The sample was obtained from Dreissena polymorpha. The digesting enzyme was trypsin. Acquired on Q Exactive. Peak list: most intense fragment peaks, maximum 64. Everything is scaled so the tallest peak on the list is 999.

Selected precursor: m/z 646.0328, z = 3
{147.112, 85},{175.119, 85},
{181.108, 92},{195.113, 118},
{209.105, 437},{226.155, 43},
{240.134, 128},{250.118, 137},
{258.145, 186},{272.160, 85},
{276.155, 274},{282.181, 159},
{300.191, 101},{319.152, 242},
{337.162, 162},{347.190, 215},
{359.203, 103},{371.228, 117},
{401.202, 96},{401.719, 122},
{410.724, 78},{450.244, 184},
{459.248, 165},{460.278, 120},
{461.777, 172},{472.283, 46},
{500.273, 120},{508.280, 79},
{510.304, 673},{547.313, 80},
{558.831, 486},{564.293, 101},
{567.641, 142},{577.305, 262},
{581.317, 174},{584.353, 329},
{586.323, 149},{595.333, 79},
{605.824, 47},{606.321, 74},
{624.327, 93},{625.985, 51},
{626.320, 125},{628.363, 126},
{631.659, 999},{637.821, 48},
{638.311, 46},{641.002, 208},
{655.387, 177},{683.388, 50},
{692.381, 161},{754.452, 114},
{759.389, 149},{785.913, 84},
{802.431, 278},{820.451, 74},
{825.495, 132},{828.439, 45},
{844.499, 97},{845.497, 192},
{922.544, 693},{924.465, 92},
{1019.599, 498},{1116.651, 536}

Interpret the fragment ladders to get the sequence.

Precursor m/z = 646.0328, charge = 3+, neutral mass = 1935.077 Da.

For the y series, read from the C-terminus and start from water plus a proton (19.018):
y1 175.119: +156.101 = R
y3 359.203: +184.084 = a gap that fits P + S (order open)
y5 584.353: +225.150 = a gap that fits K + P (order open)
y6 655.387: +71.034 = A
y7 754.452: +99.065 = V
y8 825.495: +71.043 = A
y9 922.544: +97.049 = P
y10 1019.599: +97.055 = P
y11 1116.651: +97.052 = P
Whole peptide (MH+) minus the last y ion: 819.43 = a gap that this step does not resolve

Reading from the N-terminal end, the b series starts at a proton (1.007):
b2 209.105: +208.098 = a gap that fits A + H (order open)
b3 337.162: +128.057 = Q
b4 450.244: +113.082 = L/I
b? 564.293: +114.049 = possibly N, or G + G
b? 692.381: +128.088 = K
b? 820.451: +128.070 = Q

Sequence with mass gaps: <gap 208.098>QL<gap 114.049>KQPPPAVA<gap 225.150><gap 184.084>R. L is written for L/I.

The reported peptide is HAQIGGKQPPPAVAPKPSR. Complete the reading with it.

208.098: HA, 208.096 by calculation
114.049: GG, 114.043 by calculation
225.150: PK, 225.148 by calculation
184.084: PS, 184.085 by calculation
Peptide mass: 1935.080 Da (calculated).

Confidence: 99%
Fragment ions: 922.544 [y9], 510.304 [y10++], 1116.651 [y11], 1019.599 [y10], 558.831 [y11++], 209.105 [b2], 584.353 [y5], 802.431 [b8-H2O], 319.152 [b3-H2O], 450.244 [b4], 655.387 [y6], 461.777 [y9++], 459.248 [b9++], 337.162 [b3], 692.381 [b7], 825.495 [y8], 401.719 [b8-H2O++], 195.113 [int PP], 754.452 [y7], 359.203 [y3], 564.293 [b6], 181.108 [a2], 175.119 [y1], 410.724 [b8++], 820.451 [b8], 226.155 [int PK]